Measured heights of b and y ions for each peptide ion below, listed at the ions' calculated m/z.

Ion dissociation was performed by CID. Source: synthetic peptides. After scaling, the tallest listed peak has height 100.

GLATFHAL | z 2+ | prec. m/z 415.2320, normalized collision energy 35
132.102	24	y1+
171.113	25	b2+
203.139	5	y2+
242.150	15	b3+
244.137	2	y4++
314.166	3	b6++
330.179	12	y6++
340.198	24	y3+
343.198	13	b4+
349.685	54	b7++
386.721	67	y7++
487.266	19	y4+
490.266	2	b5+
588.314	32	y5+
627.325	4	b6+
659.351	70	y6+
698.362	100	b7+
772.435	2	y7+

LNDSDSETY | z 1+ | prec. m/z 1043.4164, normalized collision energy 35
343.161	4	b3+
412.171	3	y3+
430.193	6	b4+
499.203	3	y4+
545.220	42	b5+
614.230	11	y5+
632.252	16	b6+
701.262	7	y6+
761.295	91	b7+
816.289	19	y7+
862.342	100	b8+
930.332	5	y8+

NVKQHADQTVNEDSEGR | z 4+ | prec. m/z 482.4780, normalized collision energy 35
175.119	4	y1+
181.095	1	y3++
203.115	1	b5+++
214.119	2	b2+
224.611	2	y4++
226.794	3	b6+++
232.140	6	y2+
265.137	1	b7+++
282.125	5	y5++
304.169	1	b5++
341.505	4	b9+++
342.214	5	b3+
346.646	4	y6++
361.183	9	y3+
374.528	31	b10+++
403.667	35	y7++
412.542	5	b11+++
448.215	29	y4+
453.202	9	y8++
455.557	29	b12+++
461.230	29	b8++
470.272	41	b4+
493.899	6	b13+++
503.725	4	y9++
511.754	42	b9++
522.910	14	b14+++
529.233	3	y14+++
561.289	100	b10++
563.242	27	y5+
584.931	4	b16+++
604.954	2	y16+++
607.331	5	b5+
618.310	39	b11++
625.268	2	y11++
678.368	2	b6+
692.285	9	y6+
740.345	6	b13++
793.346	1	y14++
793.395	1	b7+
806.328	19	y7+
848.382	1	b15++
905.396	1	y8+
921.454	1	b8+
1022.501	1	b9+

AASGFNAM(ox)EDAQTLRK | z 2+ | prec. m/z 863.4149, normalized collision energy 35
287.135	1	b4+
303.214	1	y2+
416.298	1	y3+
434.203	1	b5+
517.346	4	y4+
548.246	1	b6+
554.277	1	y9++
589.795	1	y10++
619.283	2	b7+
645.404	2	y5+
646.817	3	y11++
716.441	18	y6+
720.351	3	y12++
748.862	7	y13++
766.319	1	b8+
790.362	2	b15++
792.378	10	y14++
827.896	3	y15++
831.468	100	y7+
895.361	1	b9+
960.511	4	y8+
1010.388	8	b10+
1081.426	1	b11+
1107.546	4	y9+
1178.583	4	y10+
1209.484	2	b12+
1292.626	4	y11+
1310.532	1	b13+
1423.616	1	b14+
1439.695	1	y12+
1496.716	1	y13+
1579.717	1	b15+
1583.748	1	y14+

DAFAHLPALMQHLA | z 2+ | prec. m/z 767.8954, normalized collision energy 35
334.140	3	b3+
340.198	5	y3+
392.213	1	y7++
405.177	2	b4+
412.208	1	b8++
468.257	3	y4+
497.281	3	y9++
534.271	2	b10++
542.236	20	b5+
565.811	6	y10++
598.300	1	b11++
599.297	8	y5+
601.329	4	y11++
655.320	66	b6+
666.830	49	b12++
674.863	5	y12++
710.382	18	y13++
712.381	6	y6+
723.372	100	b13++
752.373	2	b7+
783.418	1	y7+
823.410	5	b8+
880.471	83	y8+
936.494	14	b9+
993.555	19	y9+
1067.534	11	b10+
1130.614	10	y10+
1195.593	26	b11+
1201.651	2	y11+
1332.652	1	b12+
1348.719	1	y12+
1445.736	1	b13+

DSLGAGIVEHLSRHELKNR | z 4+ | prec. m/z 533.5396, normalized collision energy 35
175.119	26	y1+
203.066	47	b2+
209.132	1	y3++
220.466	1	y5+++
265.674	17	y4++
266.152	17	y6+++
289.162	4	y2+
316.150	18	b3+
318.186	1	y7+++
330.195	1	y5++
347.197	1	y8+++
373.172	16	b4+
417.257	5	y3+
430.578	7	y10+++
444.209	22	b5+
473.592	11	y11+++
476.775	4	y7++
490.246	3	b10++
491.592	2	b14+++
501.230	8	b6+
506.615	38	y12+++
520.291	36	y8++
534.606	1	b15+++
544.309	9	y13+++
572.301	4	b16+++
576.833	4	y9++
586.996	100	y15+++
590.304	3	b12++
614.314	5	b7+
614.999	5	b17+++
668.354	2	b13++
672.708	21	y18+++
709.884	7	y11++
713.383	2	b8+
736.884	2	b14++
759.418	10	y12++
796.442	1	y6+
801.405	20	b15++
815.960	1	y13++
842.425	1	b9+
844.471	2	y14++
879.990	1	y15++
908.500	1	y16++
952.544	1	y7+
979.484	1	b10+
1092.568	1	b11+

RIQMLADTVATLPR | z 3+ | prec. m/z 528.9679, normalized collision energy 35
175.119	2	y1+
243.655	2	y4++
265.149	1	b4++
270.192	3	b2+
272.172	17	y2+
279.174	1	y5++
328.708	3	y6++
357.210	2	b6++
379.232	1	y7++
385.256	18	y3+
398.251	3	b3+
436.745	5	y8++
465.247	21	b8++
472.264	2	y9++
486.303	31	y4+
514.781	100	b9++
529.292	1	b4+
550.300	49	b10++
557.341	82	y5+
594.326	1	y11++
600.824	21	b11++
642.376	4	b5+
656.409	8	y6+
657.366	12	b12++
658.356	1	y12++
705.892	1	b13++
713.413	3	b6+
757.457	1	y7+
828.440	3	b7+
872.484	1	y8+
929.487	6	b8+
943.521	1	y9+
1028.556	1	b9+
1056.605	1	y10+
1099.593	1	b10+

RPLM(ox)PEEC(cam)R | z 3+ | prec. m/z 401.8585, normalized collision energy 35
168.078	1	y2++
175.119	1	y1+
184.126	1	b3++
232.600	1	y3++
254.161	20	b2+
257.644	77	b4++
297.121	1	y4++
306.170	100	b5++
335.150	2	y2+
345.647	60	y5++
367.245	23	b3+
370.692	17	b6++
419.165	7	y6++
435.213	3	b7++
464.192	16	y3+
475.707	33	y7++
514.281	29	b4+
515.228	9	b8++
524.234	1	y8++
593.235	1	y4+
690.288	61	y5+
740.376	1	b6+

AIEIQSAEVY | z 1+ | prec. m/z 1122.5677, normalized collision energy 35
314.171	1	b3+
410.192	1	y3+
427.255	1	b4+
481.229	1	y4+
555.314	3	b5+
568.261	1	y5+
642.346	2	b6+
696.320	5	y6+
713.383	7	b7+
809.404	2	y7+
842.425	25	b8+
938.447	1	y8+
941.494	100	b9+
1051.531	1	y9+

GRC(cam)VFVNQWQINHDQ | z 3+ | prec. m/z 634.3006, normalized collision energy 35
200.085	1	y3++
214.130	3	b2+
237.118	2	b4++
257.106	2	y4++
262.103	16	y2+
313.648	2	y5++
360.187	15	b6++
374.160	4	b3+
377.678	6	y6++
399.162	18	y3+
417.208	14	b7++
470.717	31	y7++
473.229	19	b4+
481.237	54	b8++
513.205	78	y4+
534.747	12	y8++
574.277	100	b9++
591.768	52	y9++
620.297	53	b5+
626.289	98	y5+
638.306	3	b10++
641.302	1	y10++
694.848	83	b11++
714.836	14	y11++
719.366	30	b6+
751.870	27	b12++
754.348	92	y6+
764.371	3	y12++
820.399	45	b13++
833.409	15	b7+
844.386	3	y13++
922.436	12	y14++
940.427	84	y7+
961.467	23	b8+
1068.486	3	y8+
1147.547	8	b9+
1182.529	5	y9+
1275.605	1	b10+
1281.597	1	y10+

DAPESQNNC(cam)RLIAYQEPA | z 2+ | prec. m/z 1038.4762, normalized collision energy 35
316.150	1	y3+
413.167	1	b4+
444.209	3	y4+
500.199	1	b5+
607.272	5	y5+
628.257	1	b6+
643.283	1	b11++
678.309	8	y6+
699.825	1	b12++
735.344	4	b13++
742.300	1	b7+
788.880	1	y13++
791.393	2	y7+
816.875	8	b14++
832.396	2	y14++
856.343	1	b8+
880.905	12	b15++
904.477	1	y8+
945.426	100	b16++
945.444	100	y16++
980.963	3	y17++
993.952	3	b17++
1016.374	1	b9+
1060.579	1	y9+
1172.475	2	b10+
1220.609	2	y10+
1285.559	5	b11+
1334.652	1	y11+
1398.643	33	b12+
1448.695	2	y12+
1469.680	19	b13+
1576.754	1	y13+
1632.744	11	b14+
1663.786	1	y14+
1760.802	6	b15+
1792.828	1	y15+
1889.845	5	b16+
1889.881	5	y16+

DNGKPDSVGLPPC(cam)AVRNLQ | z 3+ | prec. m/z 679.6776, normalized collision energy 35
208.100	1	b4++
230.077	1	b2+
260.160	1	y2+
287.099	1	b3+
314.140	1	b6++
315.190	1	y5++
374.203	1	y3+
407.190	1	b8++
415.194	3	b4+
479.250	4	y8++
492.243	4	b10++
512.246	1	b5+
527.777	100	y9++
530.305	6	y4+
540.770	6	b11++
584.319	7	y10++
589.296	6	b12++
612.830	10	y11++
627.273	6	b6+
629.373	5	y5+
662.364	18	y12++
669.311	6	b13++
700.410	3	y6+
704.830	2	b14++
714.305	2	b7+
754.364	5	b15++
763.393	4	y14++
811.920	5	y15++
813.374	5	b8+
860.441	3	y7+
870.395	5	b9+
889.436	16	b17++
904.478	4	y17++
945.978	84	b18++
957.493	5	y8+
961.499	3	y18++
983.479	35	b10+
1054.546	7	y9+
1080.532	1	b11+
1167.630	1	y10+
1177.585	1	b12+
1224.652	1	y11+